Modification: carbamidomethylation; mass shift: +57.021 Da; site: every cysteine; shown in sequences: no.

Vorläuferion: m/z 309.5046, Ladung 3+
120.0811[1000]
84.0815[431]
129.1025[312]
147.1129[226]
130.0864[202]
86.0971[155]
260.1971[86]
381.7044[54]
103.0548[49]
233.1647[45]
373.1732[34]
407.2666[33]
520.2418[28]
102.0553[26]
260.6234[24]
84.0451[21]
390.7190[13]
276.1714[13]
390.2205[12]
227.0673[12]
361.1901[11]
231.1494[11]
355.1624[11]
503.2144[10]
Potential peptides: {"FKEDFIK": 0.80, "FKEDFLK": 0.15}
Leucine and isoleucine cannot be told apart here.
Observed mass: 925.492 Da
Annotated peaks (top candidate):
  84.0451 immonium E-18
  84.0815 immonium K-17
  86.0971 immonium L/I
  102.0553 immonium E
  120.0811 immonium F
  129.1025 y1-18
  130.0864 y1-17
  147.1129 y1
  260.1971 y2
  260.6234 b4^2
  276.1714 b2
  355.1624 internal KED-18
  373.1732 internal KED
  381.7044 y6-17^2
  390.2205 y6^2
  407.2666 y3
  503.2144 b4-17
  520.2418 b4

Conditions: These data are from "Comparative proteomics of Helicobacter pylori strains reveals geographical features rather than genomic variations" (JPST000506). Recorded for this sample: organism: Helicobacter pylori. Proteins were digested with trypsin.